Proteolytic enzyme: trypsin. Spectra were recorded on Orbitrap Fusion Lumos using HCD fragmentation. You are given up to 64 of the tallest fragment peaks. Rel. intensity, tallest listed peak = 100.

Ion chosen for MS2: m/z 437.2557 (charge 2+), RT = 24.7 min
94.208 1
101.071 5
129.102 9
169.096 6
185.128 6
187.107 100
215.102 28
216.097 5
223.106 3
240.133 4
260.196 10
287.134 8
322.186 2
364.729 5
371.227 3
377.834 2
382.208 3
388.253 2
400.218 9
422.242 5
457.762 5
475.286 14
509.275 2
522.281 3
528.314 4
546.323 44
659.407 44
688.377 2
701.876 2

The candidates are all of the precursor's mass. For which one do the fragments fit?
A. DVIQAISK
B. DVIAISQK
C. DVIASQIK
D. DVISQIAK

C, which is DVIASQIK.

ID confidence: 0.99
Labelled peaks:
101.071 → immonium Q
129.102 → y1-H2O
185.128 → int(IA)
187.107 → a2
215.102 → b2
216.097 → int(SQ)
260.196 → y2
287.134 → int(ASQ)
371.227 → y3-NH3
388.253 → y3
400.218 → int(IASQ)
475.286 → y4
528.314 → y5-H2O
546.323 → y5
659.407 → y6